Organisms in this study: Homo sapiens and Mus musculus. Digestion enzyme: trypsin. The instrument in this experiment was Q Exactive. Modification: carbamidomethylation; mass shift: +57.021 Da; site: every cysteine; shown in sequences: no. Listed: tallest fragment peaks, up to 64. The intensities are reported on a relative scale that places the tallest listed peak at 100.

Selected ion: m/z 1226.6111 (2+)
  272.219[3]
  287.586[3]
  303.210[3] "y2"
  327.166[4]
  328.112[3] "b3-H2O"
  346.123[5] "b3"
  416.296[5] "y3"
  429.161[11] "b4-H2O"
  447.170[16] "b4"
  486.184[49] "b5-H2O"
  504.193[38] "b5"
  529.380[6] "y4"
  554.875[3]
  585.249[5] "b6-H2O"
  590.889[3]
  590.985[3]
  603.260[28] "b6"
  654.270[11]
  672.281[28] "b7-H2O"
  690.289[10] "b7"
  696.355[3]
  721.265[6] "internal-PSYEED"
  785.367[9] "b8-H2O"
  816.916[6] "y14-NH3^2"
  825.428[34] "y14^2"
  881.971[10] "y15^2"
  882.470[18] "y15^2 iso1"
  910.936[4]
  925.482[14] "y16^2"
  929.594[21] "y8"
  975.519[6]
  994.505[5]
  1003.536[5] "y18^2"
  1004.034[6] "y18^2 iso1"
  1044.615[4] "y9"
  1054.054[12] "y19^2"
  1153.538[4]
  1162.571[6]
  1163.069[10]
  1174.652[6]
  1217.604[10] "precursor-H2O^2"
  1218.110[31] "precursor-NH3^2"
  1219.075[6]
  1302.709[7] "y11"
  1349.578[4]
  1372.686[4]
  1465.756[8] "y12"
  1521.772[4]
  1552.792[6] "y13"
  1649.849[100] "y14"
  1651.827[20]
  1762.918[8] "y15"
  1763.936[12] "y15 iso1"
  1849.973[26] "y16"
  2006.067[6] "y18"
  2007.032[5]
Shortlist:
  [Acetyl]-STDTGVSLPSYEEDQGSKLIRK: 0.99
Formula: C104H170N28O40 | Calculated mass: 2451.2129 Da | Cleavages seen: 14 of 21 | Observed mass: 2451.208 Da | Order not fixed by the main ion series: S1-D3, Q15-K18, R21-K22